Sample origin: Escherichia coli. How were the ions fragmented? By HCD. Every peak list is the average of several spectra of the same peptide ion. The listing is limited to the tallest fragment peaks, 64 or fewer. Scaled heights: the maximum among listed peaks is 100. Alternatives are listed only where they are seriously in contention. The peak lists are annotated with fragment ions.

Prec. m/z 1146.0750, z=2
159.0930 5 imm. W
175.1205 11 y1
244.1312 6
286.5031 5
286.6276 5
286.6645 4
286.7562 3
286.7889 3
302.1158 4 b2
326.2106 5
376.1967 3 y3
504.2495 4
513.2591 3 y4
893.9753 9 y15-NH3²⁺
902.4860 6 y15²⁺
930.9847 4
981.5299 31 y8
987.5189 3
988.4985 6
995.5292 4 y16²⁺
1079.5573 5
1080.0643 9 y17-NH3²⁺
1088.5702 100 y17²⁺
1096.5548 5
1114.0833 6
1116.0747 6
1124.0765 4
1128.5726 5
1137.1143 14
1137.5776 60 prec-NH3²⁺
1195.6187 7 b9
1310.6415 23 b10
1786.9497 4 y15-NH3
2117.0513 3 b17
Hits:
1) DWWPNQLRVDLLNQHSNR, 0.99
Modified residues: none
Calculated monoisotopic mass: 2290.1355 Da
Protein: Catalase-peroxidase (katG, P13029)
Protein's organism: Escherichia coli
Stretches of unproven order: P4-V9, L11-Q14, S16-N17